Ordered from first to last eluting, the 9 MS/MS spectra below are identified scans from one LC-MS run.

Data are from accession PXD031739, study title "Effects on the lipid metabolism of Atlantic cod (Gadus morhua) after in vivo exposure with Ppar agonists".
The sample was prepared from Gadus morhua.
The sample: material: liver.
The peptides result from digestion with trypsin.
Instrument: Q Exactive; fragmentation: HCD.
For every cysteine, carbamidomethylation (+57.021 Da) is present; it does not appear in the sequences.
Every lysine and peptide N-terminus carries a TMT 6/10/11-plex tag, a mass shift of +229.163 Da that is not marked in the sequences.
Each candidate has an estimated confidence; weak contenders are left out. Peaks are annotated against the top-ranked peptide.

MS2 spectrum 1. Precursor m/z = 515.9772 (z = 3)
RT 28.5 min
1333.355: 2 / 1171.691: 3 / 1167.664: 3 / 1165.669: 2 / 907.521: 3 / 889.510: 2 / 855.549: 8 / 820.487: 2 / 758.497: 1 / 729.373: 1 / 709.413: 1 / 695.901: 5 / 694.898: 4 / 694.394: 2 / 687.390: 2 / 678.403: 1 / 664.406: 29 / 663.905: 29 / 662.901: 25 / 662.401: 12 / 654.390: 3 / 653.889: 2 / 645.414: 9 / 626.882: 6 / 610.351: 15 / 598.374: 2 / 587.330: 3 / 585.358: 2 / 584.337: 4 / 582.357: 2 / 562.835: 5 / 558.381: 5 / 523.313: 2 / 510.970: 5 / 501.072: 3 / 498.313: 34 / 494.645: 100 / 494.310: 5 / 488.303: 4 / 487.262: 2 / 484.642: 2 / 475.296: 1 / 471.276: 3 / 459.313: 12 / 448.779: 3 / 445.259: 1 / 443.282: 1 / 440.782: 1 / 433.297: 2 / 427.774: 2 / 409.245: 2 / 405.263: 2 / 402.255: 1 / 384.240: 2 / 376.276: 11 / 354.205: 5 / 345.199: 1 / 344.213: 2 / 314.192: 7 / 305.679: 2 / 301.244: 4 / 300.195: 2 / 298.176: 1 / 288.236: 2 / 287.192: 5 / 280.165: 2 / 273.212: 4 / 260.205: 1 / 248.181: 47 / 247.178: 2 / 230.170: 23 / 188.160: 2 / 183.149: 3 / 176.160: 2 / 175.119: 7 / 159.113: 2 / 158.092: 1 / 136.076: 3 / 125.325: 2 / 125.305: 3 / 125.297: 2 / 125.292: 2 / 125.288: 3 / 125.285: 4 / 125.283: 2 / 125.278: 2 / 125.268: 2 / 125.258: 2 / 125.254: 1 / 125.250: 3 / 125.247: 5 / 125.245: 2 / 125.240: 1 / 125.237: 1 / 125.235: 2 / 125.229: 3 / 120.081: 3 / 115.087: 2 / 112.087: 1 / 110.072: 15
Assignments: Imm-R-NH3 at 112.087, tag ion at 230.170, b1 at 287.192, b4-NH3²⁺ at 305.679, b4²⁺ at 314.192, b5-NH3²⁺ at 354.205, y1 at 376.276, a3 at 443.282, y2-CH4SO at 459.313, b3 at 471.276, parent-CH4SO³⁺ at 494.645, y2 at 523.313, y3-CH4SO at 558.381, b4-NH3 at 610.351, y4-CH4SO at 645.414, y4 at 709.413, y5-CH4SO at 758.497, b6-NH3 at 820.487, y6-CH4SO at 855.549, b7-NH3 at 907.521
Call: GPSRPLSVM(ox)K
Assignment confidence: 90%
Other contenders: none
Modified residues: oxidation on M9
Error: -1.1 ppm
Protein's organism: Gadus morhua
Order not shown by the fragments: P2-S3, P5-L6, S7-V8

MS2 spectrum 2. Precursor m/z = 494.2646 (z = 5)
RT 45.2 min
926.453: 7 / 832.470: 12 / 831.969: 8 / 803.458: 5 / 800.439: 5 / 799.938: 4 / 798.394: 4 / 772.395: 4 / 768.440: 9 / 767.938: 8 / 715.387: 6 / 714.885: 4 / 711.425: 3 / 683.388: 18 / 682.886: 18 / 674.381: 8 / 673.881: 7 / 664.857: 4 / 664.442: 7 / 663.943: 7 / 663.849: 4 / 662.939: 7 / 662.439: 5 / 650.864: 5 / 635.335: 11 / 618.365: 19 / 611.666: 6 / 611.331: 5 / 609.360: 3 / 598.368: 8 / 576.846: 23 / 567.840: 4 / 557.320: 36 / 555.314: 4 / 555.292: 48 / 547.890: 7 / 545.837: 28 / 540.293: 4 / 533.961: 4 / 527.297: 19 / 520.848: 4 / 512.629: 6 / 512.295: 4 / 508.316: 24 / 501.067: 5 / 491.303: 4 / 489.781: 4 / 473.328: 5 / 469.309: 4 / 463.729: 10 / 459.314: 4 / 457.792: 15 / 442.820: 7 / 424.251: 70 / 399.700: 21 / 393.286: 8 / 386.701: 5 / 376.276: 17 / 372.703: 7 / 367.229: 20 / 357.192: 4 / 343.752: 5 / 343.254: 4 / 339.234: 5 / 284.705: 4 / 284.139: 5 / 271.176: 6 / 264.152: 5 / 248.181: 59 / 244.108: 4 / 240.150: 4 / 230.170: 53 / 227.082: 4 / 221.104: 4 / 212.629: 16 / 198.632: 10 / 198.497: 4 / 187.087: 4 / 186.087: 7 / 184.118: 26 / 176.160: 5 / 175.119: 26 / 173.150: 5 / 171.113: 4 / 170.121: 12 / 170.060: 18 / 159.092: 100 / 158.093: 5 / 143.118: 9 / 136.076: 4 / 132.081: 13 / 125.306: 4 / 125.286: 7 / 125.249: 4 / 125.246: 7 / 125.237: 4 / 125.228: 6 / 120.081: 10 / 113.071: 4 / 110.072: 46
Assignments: Imm-H at 110.072, GL-CO internal at 143.118, y1-NH3 at 158.093, Imm-W at 159.092, GL internal at 171.113, y1 at 175.119, b1²⁺ at 184.118, GAG internal at 186.087, b2²⁺ at 212.629, tag ion at 230.170, WG internal at 244.108, PW internal at 284.139, a1 at 339.234, b1 at 367.229, b5²⁺ at 399.700, b2 at 424.251, y5²⁺ at 457.792, TK internal at 459.314, b7²⁺ at 463.729, y6²⁺ at 508.316, a3 at 527.297, y4-NH3 at 540.293, b3 at 555.292, y4 at 557.320, y7-H2O²⁺ at 567.840, y7²⁺ at 576.846, y9-CH4SO²⁺ at 682.886, y9-CH4SO²⁺+i at 683.388, y9²⁺ at 714.885, y9²⁺+i at 715.387, y11-CH4SO²⁺ at 767.938, y11-CH4SO²⁺+i at 768.440, b5 at 798.394, y11²⁺ at 799.938, y11²⁺+i at 800.439, b7 at 926.453
Call: HGMWGAGLEM(ox)HTKPWVR
Assignment confidence: 99%
Other contenders: none
Modified residues: oxidation on M10
Error: +1.9 ppm
Protein's organism: Gadus morhua
Order not shown by the fragments: W4-G5, E9-M10, P14-V16

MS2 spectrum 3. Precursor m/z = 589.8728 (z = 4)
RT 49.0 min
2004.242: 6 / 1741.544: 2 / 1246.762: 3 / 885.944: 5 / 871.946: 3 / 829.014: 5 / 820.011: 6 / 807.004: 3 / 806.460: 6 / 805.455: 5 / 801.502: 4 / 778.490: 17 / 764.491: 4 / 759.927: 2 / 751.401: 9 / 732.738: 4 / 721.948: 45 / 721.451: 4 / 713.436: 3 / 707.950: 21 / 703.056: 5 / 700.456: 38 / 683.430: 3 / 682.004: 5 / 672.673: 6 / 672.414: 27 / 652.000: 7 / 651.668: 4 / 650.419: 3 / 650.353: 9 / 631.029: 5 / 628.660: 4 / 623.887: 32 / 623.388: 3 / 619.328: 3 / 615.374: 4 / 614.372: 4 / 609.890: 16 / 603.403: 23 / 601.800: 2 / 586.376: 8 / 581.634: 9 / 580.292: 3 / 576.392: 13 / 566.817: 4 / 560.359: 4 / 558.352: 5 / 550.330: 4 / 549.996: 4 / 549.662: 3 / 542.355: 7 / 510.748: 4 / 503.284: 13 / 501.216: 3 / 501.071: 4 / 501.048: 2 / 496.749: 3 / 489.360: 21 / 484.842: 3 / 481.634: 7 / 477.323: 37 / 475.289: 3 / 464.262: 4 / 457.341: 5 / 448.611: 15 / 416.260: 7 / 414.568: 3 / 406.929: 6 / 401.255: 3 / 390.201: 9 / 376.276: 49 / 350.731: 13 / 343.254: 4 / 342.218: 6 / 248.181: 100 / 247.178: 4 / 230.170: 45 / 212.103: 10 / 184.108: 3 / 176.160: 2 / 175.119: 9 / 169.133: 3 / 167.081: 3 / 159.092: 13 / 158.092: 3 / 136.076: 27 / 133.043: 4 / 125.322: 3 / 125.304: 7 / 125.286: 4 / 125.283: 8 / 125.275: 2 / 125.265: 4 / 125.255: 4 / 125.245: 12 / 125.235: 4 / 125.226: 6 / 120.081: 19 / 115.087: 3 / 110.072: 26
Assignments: Imm-Y at 136.076, tag ion at 230.170, y4-NH3²⁺ at 342.218, y4²⁺ at 350.731, y1 at 376.276, y5²⁺ at 401.255, b7³⁺ at 416.260, b8³⁺ at 448.611, b9³⁺ at 481.634, y2 at 489.360, b6²⁺ at 542.355, y3-NH3 at 586.376, y3 at 603.403, b7-NH3²⁺ at 615.374, b7²⁺ at 623.887, b8²⁺ at 672.414, y4-NH3 at 683.430, y4 at 700.456, b9-NH3²⁺ at 713.436, b9²⁺ at 721.948, b10²⁺ at 778.490, y5 at 801.502, b11-H2O²⁺ at 820.011, b11²⁺ at 829.014, b7 at 1246.762
Call: RKPGVSYPVLTPNLK
Assignment confidence: 99%
Other contenders: none
Modified residues: only the fixed ones
Error: +0.4 ppm
Order not shown by the fragments: R1-S6

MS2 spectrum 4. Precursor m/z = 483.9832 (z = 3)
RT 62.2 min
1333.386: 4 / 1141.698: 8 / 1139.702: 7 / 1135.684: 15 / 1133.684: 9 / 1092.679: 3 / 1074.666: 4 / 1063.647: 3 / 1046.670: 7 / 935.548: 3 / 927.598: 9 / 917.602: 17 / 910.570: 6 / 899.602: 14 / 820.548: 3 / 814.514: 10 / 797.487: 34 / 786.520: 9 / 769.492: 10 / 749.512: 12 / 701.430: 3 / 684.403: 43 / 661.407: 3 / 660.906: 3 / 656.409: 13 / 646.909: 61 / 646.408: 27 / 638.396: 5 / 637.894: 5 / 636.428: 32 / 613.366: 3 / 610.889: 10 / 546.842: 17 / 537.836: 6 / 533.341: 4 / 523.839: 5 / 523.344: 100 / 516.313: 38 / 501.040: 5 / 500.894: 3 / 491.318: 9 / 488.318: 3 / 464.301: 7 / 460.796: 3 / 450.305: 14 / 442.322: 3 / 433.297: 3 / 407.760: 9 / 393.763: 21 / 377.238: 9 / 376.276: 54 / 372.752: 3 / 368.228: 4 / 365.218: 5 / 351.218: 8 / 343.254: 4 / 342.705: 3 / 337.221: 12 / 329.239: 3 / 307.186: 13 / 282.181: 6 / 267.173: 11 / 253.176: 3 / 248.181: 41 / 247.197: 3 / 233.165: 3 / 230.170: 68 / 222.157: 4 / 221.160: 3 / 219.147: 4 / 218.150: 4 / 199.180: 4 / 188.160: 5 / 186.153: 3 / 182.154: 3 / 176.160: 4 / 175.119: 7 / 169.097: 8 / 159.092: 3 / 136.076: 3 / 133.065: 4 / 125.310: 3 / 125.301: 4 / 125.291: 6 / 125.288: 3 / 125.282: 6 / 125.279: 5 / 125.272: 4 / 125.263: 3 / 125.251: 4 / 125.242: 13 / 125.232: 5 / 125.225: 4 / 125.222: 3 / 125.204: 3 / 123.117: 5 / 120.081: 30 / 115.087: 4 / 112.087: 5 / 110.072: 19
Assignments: Imm-R-NH3 at 112.087, Imm-F at 120.081, PA internal at 169.097, tag ion at 230.170, b2²⁺ at 267.173, PAL internal at 282.181, b3-NH3²⁺ at 307.186, b4-NH3²⁺ at 342.705, b4²⁺ at 351.218, y1 at 376.276, b1 at 377.238, b5²⁺ at 407.760, b6²⁺ at 464.301, b2-NH3 at 516.313, y2 at 523.344, b2 at 533.341, b7²⁺ at 537.836, b3-NH3 at 613.366, y3 at 636.428, b4-NH3 at 684.403, b4 at 701.430, y4 at 749.512, a5 at 786.520, b5-NH3 at 797.487, b5 at 814.514, y5 at 820.548, a6 at 899.602, b6-NH3 at 910.570, y6 at 917.602, b6 at 927.598, a7 at 1046.670, b7 at 1074.666
Call: FRPALIFK
Assignment confidence: 99%
Other contenders: none
Modified residues: only the fixed ones
Error: +0.3 ppm
Order not shown by the fragments: none

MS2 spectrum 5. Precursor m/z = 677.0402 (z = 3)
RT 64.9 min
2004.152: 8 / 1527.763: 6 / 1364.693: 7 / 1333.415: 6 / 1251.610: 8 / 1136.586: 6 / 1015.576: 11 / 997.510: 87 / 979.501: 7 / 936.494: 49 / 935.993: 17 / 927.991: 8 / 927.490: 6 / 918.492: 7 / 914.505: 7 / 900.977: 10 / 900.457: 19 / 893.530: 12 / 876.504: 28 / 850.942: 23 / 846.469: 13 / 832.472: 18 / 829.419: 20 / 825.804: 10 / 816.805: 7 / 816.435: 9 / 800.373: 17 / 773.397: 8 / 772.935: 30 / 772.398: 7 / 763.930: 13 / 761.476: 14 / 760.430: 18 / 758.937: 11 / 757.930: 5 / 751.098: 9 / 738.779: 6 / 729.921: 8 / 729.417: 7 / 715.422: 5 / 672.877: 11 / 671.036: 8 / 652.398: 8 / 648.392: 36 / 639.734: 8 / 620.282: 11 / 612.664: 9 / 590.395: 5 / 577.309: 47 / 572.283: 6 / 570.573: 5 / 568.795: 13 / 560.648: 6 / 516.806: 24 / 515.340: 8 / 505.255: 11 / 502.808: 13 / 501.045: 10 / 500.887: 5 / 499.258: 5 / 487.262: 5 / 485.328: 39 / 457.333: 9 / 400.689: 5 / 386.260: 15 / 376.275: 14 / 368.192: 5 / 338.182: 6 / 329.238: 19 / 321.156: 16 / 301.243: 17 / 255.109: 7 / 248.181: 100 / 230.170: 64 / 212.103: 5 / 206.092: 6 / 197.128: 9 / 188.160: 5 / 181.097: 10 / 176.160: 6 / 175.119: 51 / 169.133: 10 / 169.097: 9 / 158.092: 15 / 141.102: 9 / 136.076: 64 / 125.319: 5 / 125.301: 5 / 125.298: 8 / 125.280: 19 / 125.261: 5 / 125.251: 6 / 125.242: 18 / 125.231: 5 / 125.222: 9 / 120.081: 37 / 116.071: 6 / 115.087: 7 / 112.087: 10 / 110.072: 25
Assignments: Imm-R-NH3 at 112.087, Imm-F at 120.081, Imm-Y at 136.076, PA-CO internal at 141.102, y1-NH3 at 158.092, PA internal at 169.097, y1 at 175.119, tag ion at 230.170, a1 at 301.243, y2-NH3 at 321.156, b1 at 329.238, y2 at 338.182, b2 at 386.260, a3 at 457.333, b3 at 485.328, y9²⁺ at 499.258, b7²⁺ at 516.806, y10-NH3²⁺ at 568.795, y4 at 572.283, y10²⁺ at 577.309, b4 at 648.392, parent-H2O³⁺ at 671.036, b11²⁺ at 672.877, b12²⁺ at 729.417, b12²⁺+i at 729.921, b5 at 761.476, b13-H2O²⁺ at 763.930, y6 at 772.398, b13²⁺ at 772.935, y7 at 829.419, b14²⁺ at 846.469, y15²⁺ at 850.942, b6 at 876.504, y8 at 900.457, y9-H2O at 979.501, y9 at 997.510, b7-NH3 at 1015.576, y10-NH3 at 1136.586, y11-NH3 at 1251.610, y12-NH3 at 1364.693, y13-NH3 at 1527.763
Call: VGVYLDRPAGSLSFYR
Assignment confidence: 99%
Other contenders: none
Modified residues: only the fixed ones
Error: -0.4 ppm
Order not shown by the fragments: none

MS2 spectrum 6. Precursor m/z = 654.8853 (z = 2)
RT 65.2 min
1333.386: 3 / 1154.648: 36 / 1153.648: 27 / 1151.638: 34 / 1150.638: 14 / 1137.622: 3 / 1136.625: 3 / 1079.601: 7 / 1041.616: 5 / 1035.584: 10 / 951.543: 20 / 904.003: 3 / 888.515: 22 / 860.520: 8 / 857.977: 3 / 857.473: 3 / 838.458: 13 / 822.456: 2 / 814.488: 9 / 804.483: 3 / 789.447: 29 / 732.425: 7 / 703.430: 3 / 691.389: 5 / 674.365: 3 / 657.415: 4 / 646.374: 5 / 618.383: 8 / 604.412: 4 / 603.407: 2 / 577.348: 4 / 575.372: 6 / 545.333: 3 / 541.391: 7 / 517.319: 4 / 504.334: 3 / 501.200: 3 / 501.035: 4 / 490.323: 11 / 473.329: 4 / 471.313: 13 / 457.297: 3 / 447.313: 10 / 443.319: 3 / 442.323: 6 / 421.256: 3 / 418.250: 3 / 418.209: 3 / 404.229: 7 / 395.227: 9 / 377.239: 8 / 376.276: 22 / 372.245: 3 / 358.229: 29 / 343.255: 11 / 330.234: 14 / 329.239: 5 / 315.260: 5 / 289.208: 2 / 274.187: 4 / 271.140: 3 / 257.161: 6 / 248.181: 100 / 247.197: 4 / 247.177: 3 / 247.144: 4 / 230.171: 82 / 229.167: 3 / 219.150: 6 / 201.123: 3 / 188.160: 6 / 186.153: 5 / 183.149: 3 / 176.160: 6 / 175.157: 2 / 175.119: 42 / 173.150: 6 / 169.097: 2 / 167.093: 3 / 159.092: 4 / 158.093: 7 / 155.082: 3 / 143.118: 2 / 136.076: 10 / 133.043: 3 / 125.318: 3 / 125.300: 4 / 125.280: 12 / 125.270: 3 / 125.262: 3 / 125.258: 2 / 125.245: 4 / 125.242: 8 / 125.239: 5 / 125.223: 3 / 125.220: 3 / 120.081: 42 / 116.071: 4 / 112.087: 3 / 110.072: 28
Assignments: Imm-R-NH3 at 112.087, Imm-F at 120.081, y1-NH3 at 158.093, y1 at 175.119, tag ion at 230.171, y2-NH3 at 257.161, NGV internal at 271.140, y2 at 274.187, a1 at 330.234, b1 at 358.229, y3-NH3 at 404.229, FNGV internal at 418.209, y3 at 421.256, a2 at 443.319, b2 at 471.313, y5 at 577.348, b3 at 618.383, parent-NH3²⁺ at 646.374, y6-NH3 at 674.365, y6 at 691.389, b4 at 732.425, b5 at 789.447, y7 at 838.458, a6 at 860.520, b6 at 888.515, y8 at 951.543, b7 at 1035.584
Call: QIFNGVFVR
Assignment confidence: 99%
Other contenders: none
Modified residues: only the fixed ones
Error: +0.6 ppm
Protein's organism: Gadus morhua
Order not shown by the fragments: none

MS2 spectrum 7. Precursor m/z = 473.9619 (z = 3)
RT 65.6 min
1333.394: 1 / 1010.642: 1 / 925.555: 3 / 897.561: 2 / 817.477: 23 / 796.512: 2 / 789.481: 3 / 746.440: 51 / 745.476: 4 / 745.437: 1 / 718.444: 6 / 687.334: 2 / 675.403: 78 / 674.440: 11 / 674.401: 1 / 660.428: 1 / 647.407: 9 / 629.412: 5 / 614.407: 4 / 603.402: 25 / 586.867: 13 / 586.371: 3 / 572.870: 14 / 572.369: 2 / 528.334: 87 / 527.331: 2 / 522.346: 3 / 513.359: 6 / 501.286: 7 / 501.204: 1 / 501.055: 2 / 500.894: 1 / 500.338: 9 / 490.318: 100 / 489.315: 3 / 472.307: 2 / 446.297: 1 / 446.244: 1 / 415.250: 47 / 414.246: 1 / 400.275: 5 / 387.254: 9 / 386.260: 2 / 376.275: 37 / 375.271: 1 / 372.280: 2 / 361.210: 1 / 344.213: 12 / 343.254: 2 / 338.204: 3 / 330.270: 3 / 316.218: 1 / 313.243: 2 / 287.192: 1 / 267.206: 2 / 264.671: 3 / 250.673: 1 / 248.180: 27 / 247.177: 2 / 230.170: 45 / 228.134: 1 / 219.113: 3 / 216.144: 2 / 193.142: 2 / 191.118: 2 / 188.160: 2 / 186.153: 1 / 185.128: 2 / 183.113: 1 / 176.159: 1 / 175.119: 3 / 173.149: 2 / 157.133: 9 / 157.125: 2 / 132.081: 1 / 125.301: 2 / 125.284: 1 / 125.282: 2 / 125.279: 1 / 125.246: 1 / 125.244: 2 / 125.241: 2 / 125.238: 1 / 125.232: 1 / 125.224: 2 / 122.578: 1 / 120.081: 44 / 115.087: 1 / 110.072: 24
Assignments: Imm-F at 120.081, AL-CO internal at 157.133, AL internal at 185.128, FA-CO internal at 191.118, FA internal at 219.113, IN internal at 228.134, tag ion at 230.170, a1 at 316.218, b1 at 344.213, y1 at 376.275, a2 at 387.254, b2 at 415.250, y2-H2O at 472.307, y2 at 490.318, a3 at 500.338, b3 at 528.334, y3-NH3 at 586.371, y3 at 603.402, a4 at 647.407, y4 at 674.440, b4 at 675.403, a5 at 718.444, y5 at 745.476, b5 at 746.440, a6 at 789.481, b6 at 817.477
Call: NALFAAINK
Assignment confidence: 99%
Other contenders: none
Modified residues: only the fixed ones
Error: -0.9 ppm
Protein's organism: Gadus morhua
Order not shown by the fragments: none

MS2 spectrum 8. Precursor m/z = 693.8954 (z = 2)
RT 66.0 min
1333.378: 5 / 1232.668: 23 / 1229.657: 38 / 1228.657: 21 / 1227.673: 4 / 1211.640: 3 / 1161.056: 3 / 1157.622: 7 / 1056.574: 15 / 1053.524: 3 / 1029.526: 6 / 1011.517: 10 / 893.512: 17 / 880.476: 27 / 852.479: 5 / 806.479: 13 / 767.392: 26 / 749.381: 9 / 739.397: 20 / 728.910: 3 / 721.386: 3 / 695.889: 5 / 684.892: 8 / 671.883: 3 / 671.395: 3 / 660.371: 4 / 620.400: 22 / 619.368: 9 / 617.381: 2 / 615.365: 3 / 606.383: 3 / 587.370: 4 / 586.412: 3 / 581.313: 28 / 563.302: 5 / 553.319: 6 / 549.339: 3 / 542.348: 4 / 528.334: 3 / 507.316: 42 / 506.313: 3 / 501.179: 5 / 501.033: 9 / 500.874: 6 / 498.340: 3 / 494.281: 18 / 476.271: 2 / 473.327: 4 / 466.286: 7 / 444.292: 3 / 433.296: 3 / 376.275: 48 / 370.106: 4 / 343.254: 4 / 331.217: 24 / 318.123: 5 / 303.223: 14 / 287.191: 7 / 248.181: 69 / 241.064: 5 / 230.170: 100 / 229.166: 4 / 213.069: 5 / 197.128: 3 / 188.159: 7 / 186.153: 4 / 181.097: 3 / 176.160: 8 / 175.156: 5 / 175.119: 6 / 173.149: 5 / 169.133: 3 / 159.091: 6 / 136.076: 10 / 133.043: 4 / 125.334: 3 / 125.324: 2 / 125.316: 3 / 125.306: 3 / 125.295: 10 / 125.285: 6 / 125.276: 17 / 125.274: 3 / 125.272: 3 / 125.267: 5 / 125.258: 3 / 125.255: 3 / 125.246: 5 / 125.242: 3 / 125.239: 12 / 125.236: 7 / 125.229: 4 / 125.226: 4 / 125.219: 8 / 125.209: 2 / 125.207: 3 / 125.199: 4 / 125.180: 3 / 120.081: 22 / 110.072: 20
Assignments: Imm-Y at 136.076, Imm-W at 159.091, tag ion at 230.170, a1 at 303.223, b1 at 331.217, y1 at 376.275, a2 at 466.286, b2-H2O at 476.271, b2 at 494.281, y2 at 507.316, a3 at 553.319, b3-H2O at 563.302, b3 at 581.313, y3 at 620.400, parent-H2O²⁺ at 684.892, a4 at 739.397, b4-H2O at 749.381, b4 at 767.392, y4 at 806.479, a5 at 852.479, b5 at 880.476, y5 at 893.512, b6 at 1011.517, y6 at 1056.574
Call: TYSWIMK
Assignment confidence: 99%
Other contenders: none
Modified residues: only the fixed ones
Error: -1.5 ppm
Protein's organism: Gadus morhua
Order not shown by the fragments: none

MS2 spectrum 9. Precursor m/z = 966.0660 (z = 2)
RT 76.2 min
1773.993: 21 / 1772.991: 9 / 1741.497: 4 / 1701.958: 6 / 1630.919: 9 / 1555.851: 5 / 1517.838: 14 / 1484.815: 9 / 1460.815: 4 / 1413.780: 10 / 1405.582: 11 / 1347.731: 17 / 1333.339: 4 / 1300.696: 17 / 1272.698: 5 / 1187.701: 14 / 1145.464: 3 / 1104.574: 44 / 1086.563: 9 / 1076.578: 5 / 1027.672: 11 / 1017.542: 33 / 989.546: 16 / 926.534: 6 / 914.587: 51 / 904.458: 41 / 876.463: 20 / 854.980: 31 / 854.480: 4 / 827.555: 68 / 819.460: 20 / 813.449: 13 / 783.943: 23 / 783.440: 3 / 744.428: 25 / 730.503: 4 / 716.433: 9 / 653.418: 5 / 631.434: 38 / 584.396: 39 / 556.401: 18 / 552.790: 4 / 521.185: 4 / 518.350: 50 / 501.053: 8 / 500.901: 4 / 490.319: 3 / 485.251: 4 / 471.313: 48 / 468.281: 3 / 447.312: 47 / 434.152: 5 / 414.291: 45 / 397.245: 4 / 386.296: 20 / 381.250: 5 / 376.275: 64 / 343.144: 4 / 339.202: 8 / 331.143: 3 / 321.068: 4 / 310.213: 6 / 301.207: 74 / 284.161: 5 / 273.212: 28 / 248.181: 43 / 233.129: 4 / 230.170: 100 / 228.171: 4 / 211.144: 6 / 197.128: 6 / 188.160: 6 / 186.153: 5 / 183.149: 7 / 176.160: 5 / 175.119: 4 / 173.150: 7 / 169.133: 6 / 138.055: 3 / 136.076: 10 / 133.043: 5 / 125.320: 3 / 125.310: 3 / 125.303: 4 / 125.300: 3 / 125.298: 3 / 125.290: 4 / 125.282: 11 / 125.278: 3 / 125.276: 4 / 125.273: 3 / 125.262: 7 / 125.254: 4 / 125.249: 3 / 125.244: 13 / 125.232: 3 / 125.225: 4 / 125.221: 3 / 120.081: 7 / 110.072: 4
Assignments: Imm-C(cam) at 133.043, PV-CO internal at 169.133, PV internal at 197.128, tag ion at 230.170, a1 at 273.212, SPV internal at 284.161, b1 at 301.207, PVL internal at 310.213, CC internal at 321.068, GLC internal at 331.143, y1 at 376.275, PVLA internal at 381.250, a2 at 386.296, ISPV internal at 397.245, b2 at 414.291, LCC internal at 434.152, y2 at 447.312, b3 at 471.313, y3 at 518.350, CCIS internal at 521.185, a4 at 556.401, b4 at 584.396, y4 at 631.434, a5 at 716.433, y5 at 730.503, b5 at 744.428, y6 at 827.555, a6 at 876.463, b6 at 904.458, y7 at 914.587, a7 at 989.546, b7 at 1017.542, y8 at 1027.672, a8 at 1076.578, b8-H2O at 1086.563, b8 at 1104.574, y9 at 1187.701, a10 at 1272.698, b10 at 1300.696, y10 at 1347.731, b11 at 1413.780, y11 at 1460.815, b12 at 1484.815, y12 at 1517.838, b13 at 1555.851, y13 at 1630.919
Call: AIGLCCISPVLAAK
Assignment confidence: 99%
Other contenders: none
Modified residues: only the fixed ones
Error: +1.3 ppm
Protein's organism: Gadus morhua
Order not shown by the fragments: none